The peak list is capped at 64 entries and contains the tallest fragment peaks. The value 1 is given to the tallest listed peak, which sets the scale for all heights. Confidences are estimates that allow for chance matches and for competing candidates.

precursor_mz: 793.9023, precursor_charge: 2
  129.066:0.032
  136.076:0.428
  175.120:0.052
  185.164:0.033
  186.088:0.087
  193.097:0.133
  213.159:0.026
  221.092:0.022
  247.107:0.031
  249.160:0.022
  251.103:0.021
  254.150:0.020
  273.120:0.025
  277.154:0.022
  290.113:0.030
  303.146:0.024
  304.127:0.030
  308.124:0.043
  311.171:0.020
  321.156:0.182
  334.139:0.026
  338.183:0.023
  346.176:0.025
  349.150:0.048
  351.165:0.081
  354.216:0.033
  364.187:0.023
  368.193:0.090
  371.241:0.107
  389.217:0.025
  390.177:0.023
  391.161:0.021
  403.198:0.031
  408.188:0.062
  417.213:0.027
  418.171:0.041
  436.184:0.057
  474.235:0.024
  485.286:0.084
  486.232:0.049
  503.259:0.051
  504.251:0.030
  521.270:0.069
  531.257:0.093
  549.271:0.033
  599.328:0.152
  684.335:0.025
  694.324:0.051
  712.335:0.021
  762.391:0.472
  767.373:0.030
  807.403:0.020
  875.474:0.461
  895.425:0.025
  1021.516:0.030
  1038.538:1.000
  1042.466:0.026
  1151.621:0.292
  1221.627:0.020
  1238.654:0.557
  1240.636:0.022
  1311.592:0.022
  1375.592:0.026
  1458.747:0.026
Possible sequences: {"GAGYSIYLYNNPVR": "99%"}
Mods: none
Monoisotopic mass: 1585.7889 Da
Intensity explained: 85%
Backbone bonds with an ion: 11 of 13
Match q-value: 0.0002
Protein: DNA, SC012 (AO090012000708, Q2UC76)
Position in protein: 70-83
Taxon: Aspergillus oryzae
Assignments: 1038.538 [y8], 1238.654 [y10], 762.391 [y6], 875.474 [y7], 136.076 [imm Y], 1151.621 [y9], 321.156 [a4], 599.328 [y5], 193.097 [internal-GY-CO], 371.241 [y3], 531.257 [b6-H2O], 186.088 [b3], 485.286 [y4], 521.270 [a6], 408.188 [a5], 436.184 [b5], 175.120 [y1], 694.324 [b7-H2O], 349.150 [b4], 308.124 [internal-GYS], 418.171 [b5-H2O], 354.216 [y3-NH3], 549.271 [b6], 129.066 [b2], 1021.516 [y8-NH3], 290.113 [internal-GYS-H2O], 1458.747 [y12], 346.176 [internal-YSI-H2O], 684.335 [a7], 364.187 [internal-YSI], 249.160 [internal-IY-CO], 221.092 [internal-GY], 277.154 [internal-IY], 712.335 [b7], 251.103 [internal-YS], 311.171 [internal-NPV], 1221.627 [y10-NH3], 807.403 [b8-H2O]
Probably co-isolated: VLADFM[Oxidation]QSVQDYR, 2+, precursor 794.37. Ions: 213.159 [b2], 338.183 [y2], 767.373 [y6], 895.425 [y7], 1042.466 [y8], 1375.592 [y11]

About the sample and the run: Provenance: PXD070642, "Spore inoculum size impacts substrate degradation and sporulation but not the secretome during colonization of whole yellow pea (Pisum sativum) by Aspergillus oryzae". The study covers Lathyrus oleraceus and Aspergillus oryzae RIB40. The sample: material: aqueous extract of colonized pea; time: 7 days; medium: whole yellow pea (solid-state fermentation). Proteolysis was carried out with trypsin. MS instrument: Orbitrap Exploris 480.